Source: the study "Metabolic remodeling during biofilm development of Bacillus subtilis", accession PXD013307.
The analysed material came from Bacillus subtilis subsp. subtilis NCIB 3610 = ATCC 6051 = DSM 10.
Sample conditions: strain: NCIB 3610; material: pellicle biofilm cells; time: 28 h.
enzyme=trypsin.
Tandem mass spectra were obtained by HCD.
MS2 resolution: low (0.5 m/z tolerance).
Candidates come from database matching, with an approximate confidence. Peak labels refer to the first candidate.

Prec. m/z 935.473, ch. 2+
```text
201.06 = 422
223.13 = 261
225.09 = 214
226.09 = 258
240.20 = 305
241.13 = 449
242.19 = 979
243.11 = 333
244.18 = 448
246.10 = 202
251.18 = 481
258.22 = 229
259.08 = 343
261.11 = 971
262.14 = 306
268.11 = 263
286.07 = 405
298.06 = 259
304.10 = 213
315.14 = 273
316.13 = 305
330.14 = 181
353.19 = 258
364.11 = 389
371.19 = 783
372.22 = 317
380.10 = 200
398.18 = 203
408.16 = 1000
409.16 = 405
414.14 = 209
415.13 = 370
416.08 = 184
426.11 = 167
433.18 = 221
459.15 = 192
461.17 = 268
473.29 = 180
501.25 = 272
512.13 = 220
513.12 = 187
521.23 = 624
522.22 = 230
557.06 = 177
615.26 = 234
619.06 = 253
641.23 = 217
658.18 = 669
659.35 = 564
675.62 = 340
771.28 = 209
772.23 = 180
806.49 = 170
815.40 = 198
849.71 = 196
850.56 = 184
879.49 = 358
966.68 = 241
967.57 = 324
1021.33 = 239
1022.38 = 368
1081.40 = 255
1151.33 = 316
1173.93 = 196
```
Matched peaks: 408.16 y3; 242.19 b2; 261.11 y2; 371.19 b3; 658.18 y5; 521.23 y4; 353.19 b3-H2O; 1081.40 b9-H2O; 522.22 y4 M+1; 641.23 y5-NH3; 225.09 b2-NH3; 771.28 y6
Putative peptide: LKEEGYESYLHLFNK
Match probability: 99%
Next best: none in contention
Modifications: none | Formula: C87H128N20O26 | Share of listed intensity explained: 31% | Bonds covered: 7 of 14 | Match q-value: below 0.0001 | Protein match: Peptide methionine sulfoxide reductase MsrB (msrB, P54155) | Position in protein: 129-143 | Species: Bacillus subtilis | Observed mass: 1868.931 Da